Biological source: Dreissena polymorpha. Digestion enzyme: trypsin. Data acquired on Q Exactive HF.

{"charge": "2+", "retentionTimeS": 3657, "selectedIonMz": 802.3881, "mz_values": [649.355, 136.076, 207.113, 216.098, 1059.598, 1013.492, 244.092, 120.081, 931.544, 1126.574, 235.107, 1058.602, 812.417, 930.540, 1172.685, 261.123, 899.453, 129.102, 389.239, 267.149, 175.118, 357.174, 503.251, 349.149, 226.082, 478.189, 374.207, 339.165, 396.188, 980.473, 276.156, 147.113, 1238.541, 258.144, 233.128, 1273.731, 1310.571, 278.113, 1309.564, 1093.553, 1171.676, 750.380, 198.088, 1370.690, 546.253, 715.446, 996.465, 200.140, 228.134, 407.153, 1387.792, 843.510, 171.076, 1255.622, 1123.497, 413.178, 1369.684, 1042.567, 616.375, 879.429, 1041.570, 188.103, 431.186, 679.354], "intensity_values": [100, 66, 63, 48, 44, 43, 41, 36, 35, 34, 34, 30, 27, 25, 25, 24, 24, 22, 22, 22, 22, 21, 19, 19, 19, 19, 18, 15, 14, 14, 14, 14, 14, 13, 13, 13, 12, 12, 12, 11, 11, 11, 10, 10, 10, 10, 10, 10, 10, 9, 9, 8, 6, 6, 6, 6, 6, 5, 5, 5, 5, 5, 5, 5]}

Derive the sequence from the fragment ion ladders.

The 2+ precursor at m/z 802.3881 corresponds to a neutral mass of 1602.762 Da.

y series (read from the C-terminus; start 19.018, water plus a proton):
y1 147.113: +128.095 = K
y2 276.156: +129.043 = E
y3 389.239: +113.083 = L/I
y5 649.355: +260.116 = tentatively L/I + M(+15.99), or P + Y, order unknown
y6 812.417: +163.062 = Y
y7 899.453: +87.036 = S
y8 1013.492: +114.039 = N
y9 1126.574: +113.082 = L/I
y10 1255.622: +129.048 = E
Interval from the last y ion to the full peptide (MH+): 348.15 = an open gap

b ions in order from the N-terminus, measured from a proton (1.007):
b2 235.107: +234.100 = tentatively A + Y, or F + S, or H + P, order unknown
b3 349.149: +114.042 = N
b4 478.189: +129.040 = E

Reading, N- to C-terminus: [gap 234.100]NELNSY[gap 260.116]LEK (unresolved stretches are given as masses). Mass does not tell L from I, so L stands for either.

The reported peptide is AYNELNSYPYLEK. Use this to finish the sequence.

AY weighs 234.100, for the gap of 234.100.
PY weighs 260.116, for the gap of 260.116.
Its calculated mass is 1602.757 Da, and the precursor gives 1602.762.

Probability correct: 0.99
Assigned peaks: y(5) 649.355 | imm. Y 136.076 | a(2) 207.113 | internal NE-CO 216.098 | y(8) 1013.492 | internal NE 244.092 | y(9) 1126.574 | b(2) 235.107 | y(6) 812.417 | internal YP 261.123 | y(7) 899.453 | y(1)-H2O 129.102 | y(3) 389.239 | internal NEL 357.174 | internal PYLE 503.251 | b(3) 349.149 | internal NE-H2O 226.082 | b(4) 478.189 | internal PYL 374.207 | internal NEL-H2O 339.165 | y(2) 276.156 | y(1) 147.113 | y(2)-H2O 258.144 | internal YP-CO 233.128 | internal YN 278.113 | y(8)-NH3 996.465 | internal LN-CO 200.140 | internal LN 228.134 | internal YNE 407.153 | y(10) 1255.622